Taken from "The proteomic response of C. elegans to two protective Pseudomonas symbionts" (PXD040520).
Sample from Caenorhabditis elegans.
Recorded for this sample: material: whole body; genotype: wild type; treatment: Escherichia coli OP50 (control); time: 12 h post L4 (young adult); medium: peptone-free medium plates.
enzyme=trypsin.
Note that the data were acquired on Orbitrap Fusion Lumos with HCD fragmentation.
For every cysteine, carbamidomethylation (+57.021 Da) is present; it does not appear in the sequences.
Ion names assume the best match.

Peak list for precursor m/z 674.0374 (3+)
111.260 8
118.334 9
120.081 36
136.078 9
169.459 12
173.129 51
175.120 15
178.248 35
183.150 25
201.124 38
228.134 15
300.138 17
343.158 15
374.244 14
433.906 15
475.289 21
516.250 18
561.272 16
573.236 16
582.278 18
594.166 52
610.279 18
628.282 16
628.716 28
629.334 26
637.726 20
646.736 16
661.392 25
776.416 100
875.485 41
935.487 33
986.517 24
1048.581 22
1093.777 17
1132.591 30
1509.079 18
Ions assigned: 120.081 -> immonium F, 173.129 -> a2, 201.124 -> b2, 228.134 -> internal QV, 374.244 -> y4, 475.289 -> y5, 661.392 -> y7, 776.416 -> y8, 875.485 -> y9, 986.517 -> y10-NH3, 1132.591 -> y11
Best hit: TVLGIFGTVEQVDSVTGGLK
Estimated probability: 90%
Alternative assignments: none
Elemental formula: C90H150N22O30 | Mass error: +0.8 ppm | Share of listed intensity explained: 44% | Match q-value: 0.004 | Taxon: Caenorhabditis elegans | Measured neutral mass: 2019.090 Da | Stretches of unproven order: T1-V2, L3-V9, E10-Q11, S14-V15, G17-K20